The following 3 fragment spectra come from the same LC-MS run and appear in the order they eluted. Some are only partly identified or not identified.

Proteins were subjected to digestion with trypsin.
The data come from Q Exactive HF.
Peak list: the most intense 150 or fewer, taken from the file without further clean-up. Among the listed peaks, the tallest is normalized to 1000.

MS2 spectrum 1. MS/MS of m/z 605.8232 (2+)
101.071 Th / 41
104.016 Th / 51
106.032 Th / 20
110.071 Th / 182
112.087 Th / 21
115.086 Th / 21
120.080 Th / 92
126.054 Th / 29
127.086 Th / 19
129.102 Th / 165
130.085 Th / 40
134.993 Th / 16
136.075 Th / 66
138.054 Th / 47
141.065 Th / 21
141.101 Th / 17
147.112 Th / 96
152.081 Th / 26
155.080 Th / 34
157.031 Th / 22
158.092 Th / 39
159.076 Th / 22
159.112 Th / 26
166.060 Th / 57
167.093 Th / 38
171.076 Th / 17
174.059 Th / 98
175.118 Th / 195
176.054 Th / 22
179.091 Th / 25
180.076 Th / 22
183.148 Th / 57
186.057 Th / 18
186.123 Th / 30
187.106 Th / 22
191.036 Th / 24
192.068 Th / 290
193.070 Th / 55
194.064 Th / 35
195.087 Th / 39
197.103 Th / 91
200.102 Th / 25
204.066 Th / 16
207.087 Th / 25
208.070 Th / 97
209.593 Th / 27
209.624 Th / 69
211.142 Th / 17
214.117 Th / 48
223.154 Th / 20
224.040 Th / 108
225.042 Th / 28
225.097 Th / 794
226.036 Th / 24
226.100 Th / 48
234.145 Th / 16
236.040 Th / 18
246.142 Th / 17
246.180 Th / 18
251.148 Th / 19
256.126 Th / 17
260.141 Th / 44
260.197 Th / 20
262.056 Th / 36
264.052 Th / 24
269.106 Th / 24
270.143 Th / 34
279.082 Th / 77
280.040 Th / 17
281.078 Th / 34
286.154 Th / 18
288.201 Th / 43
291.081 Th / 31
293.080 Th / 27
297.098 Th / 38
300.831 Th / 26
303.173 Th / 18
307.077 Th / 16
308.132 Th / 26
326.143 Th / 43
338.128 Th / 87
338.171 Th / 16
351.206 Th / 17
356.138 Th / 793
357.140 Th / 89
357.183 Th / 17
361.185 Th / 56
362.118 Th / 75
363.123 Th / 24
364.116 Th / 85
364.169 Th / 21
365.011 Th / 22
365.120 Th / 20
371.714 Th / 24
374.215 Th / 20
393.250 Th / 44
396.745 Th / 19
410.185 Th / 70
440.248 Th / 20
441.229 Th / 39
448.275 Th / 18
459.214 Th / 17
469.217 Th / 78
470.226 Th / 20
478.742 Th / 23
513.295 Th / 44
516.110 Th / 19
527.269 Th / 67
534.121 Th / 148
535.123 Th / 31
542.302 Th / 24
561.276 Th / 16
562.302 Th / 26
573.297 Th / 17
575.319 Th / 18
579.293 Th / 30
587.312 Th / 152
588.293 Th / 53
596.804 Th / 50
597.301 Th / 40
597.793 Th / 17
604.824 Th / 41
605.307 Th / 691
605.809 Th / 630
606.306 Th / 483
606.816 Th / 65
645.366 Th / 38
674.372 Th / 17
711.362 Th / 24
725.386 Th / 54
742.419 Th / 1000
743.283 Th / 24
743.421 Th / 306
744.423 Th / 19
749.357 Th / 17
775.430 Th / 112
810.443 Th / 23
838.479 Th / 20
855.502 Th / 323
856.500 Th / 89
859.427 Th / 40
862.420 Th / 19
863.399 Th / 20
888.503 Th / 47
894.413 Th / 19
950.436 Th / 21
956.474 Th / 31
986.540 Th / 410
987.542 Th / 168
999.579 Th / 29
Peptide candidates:
1) SHMLPATVAQR [very likely]
Annotated peaks: 175.12 is y_1 +R; 303.17 is y_2 +Q; 374.22 is y_3 +A; 645.37 is y_6 +ATV; 742.42 is y_7 +P; 371.71 is y_7++; 855.50 is y_8 +L; 986.54 is y_9 +M; 562.30 is y_10++ +H; 225.10 is b_2 +SH; 356.14 is b_3 +M; 469.22 is b_4 +L; 158.09 is y_1-NH3; 357.18 is y_3-NH3; 725.39 is y_7-NH3; 838.48 is y_8-NH3; 207.09 is b_2-H2O; 338.13 is b_3-H2O; 197.10 is a_2; 441.23 is a_4; 183.15 is int(LP-CO); 200.10 is int(AQ); 211.14 is int(LP); 269.11 is int(HM); 270.14 is int(PAT); 440.25 is int(PATVA); 101.07 is imm(Q); 110.07 is imm(H); 112.09 is imm(R-NH3); 226.10 is b_2 iso1; 357.14 is b_3 iso1; 743.42 is y_7 iso1; 744.42 is y_7 iso2; 856.50 is y_8 iso1; 987.54 is y_9 iso1

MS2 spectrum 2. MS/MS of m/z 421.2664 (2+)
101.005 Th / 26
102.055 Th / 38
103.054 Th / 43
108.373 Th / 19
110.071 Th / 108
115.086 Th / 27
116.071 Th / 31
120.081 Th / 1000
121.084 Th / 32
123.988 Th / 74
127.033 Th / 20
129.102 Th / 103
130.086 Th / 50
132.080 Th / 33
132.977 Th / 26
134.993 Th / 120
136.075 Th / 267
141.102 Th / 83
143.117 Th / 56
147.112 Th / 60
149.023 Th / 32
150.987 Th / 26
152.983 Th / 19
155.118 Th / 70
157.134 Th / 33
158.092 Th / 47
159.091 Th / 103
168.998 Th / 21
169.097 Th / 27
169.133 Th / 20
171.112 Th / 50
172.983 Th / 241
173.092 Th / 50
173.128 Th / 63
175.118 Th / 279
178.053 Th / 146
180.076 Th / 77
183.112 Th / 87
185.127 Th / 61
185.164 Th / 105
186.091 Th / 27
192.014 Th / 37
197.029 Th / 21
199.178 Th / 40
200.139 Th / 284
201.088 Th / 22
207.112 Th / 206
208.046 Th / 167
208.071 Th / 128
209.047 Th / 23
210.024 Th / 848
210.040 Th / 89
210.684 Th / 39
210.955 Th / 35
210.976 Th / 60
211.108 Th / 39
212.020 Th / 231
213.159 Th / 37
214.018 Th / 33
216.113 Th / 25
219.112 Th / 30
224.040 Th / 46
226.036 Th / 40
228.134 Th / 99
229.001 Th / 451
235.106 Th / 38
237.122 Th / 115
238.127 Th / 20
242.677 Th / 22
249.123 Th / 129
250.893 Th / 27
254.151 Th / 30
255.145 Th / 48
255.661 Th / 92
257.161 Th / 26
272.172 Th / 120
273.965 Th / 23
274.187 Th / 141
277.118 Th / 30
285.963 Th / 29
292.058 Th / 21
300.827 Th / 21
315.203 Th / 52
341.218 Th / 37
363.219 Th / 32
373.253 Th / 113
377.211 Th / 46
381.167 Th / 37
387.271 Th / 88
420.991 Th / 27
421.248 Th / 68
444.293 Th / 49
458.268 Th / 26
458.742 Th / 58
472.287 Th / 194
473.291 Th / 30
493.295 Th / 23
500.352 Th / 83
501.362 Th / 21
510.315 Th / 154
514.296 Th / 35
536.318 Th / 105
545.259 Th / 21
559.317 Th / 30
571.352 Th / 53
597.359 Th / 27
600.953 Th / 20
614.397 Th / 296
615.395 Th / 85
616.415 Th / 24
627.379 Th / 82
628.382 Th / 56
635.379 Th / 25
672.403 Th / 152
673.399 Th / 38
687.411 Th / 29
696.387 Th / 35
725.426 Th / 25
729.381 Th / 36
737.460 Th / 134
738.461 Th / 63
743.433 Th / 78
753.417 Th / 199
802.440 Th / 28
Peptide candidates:
1) NLNILVR [likely]
Annotated peaks: 175.12 is y_1 +R; 274.19 is y_2 +V; 387.27 is y_3 +L; 500.35 is y_4 +I; 614.40 is y_5 +N; 228.13 is b_2 +NL; 158.09 is y_1-NH3; 257.16 is y_2-NH3; 211.11 is b_2-NH3; 200.14 is a_2; 615.40 is y_5 iso1
Another precursor seems to contribute: FEAYGWHVVR, 3+, precursor 421.88. Ions: 277.12 is b_2; 373.25 is y_3; 510.32 is y_4; 696.39 is y_5; 753.42 is y_6

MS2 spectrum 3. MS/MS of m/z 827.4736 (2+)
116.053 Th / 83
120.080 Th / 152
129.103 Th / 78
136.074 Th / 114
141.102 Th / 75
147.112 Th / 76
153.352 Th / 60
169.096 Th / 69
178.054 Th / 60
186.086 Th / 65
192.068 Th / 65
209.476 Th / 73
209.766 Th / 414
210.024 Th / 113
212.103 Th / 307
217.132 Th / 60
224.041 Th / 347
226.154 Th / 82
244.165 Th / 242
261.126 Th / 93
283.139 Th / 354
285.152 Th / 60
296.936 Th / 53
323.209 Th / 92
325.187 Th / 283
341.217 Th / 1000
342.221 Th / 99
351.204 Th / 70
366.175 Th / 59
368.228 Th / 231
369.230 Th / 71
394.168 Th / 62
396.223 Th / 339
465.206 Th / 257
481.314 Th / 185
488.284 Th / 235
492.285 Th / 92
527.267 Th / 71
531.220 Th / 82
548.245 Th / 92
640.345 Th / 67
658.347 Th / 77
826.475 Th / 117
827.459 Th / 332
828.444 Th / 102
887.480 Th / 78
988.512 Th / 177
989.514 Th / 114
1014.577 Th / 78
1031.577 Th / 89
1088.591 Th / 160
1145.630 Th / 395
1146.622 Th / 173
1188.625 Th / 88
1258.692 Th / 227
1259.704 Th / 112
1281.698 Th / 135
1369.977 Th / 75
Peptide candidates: no reliable match